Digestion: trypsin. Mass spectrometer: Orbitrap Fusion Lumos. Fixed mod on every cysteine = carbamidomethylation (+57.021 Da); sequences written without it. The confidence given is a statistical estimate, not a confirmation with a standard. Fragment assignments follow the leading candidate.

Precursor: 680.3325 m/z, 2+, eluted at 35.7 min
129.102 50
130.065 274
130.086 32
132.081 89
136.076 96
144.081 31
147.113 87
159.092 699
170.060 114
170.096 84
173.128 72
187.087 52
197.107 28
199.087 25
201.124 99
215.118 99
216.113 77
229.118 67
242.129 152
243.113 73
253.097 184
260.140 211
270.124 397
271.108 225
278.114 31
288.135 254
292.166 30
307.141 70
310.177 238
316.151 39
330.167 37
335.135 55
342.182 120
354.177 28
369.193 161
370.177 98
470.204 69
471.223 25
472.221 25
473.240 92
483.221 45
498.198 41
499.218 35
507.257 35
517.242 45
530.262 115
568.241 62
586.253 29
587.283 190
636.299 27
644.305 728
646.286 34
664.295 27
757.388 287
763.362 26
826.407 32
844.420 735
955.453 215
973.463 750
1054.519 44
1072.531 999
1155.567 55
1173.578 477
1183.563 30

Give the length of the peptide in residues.
It has 12 residues.

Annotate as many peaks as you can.
* 129.102 = y1-H2O
* 130.086 = y1-NH3
* 136.076 = Y immonium
* 147.113 = y1
* 159.092 = W immonium
* 173.128 = internal TV-CO
* 201.124 = internal TV
* 229.118 = internal VE
* 260.140 = a2
* 270.124 = b2-H2O
* 278.114 = internal GGY
* 288.135 = b2
* 292.166 = y2-H2O
* 310.177 = y2
* 316.151 = internal VES
* 330.167 = internal TVE
* 335.135 = internal GGGY
* 369.193 = b3-H2O
* 473.240 = y3
* 530.262 = y4
* 587.283 = y5
* 644.305 = y6
* 757.388 = y7
* 826.407 = y8-H2O
* 844.420 = y8
* 955.453 = y9-H2O
* 973.463 = y9
* 1054.519 = y10-H2O
* 1072.531 = y10
* 1155.567 = y11-H2O
* 1173.578 = y11

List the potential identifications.
#1 WTVESLGGGYYK, probability 0.99

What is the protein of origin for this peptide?
Candidate beta-glycosidase glycoside hydrolase family 5 (Fjoh_1905, A5FIN0), residues 566 to 577.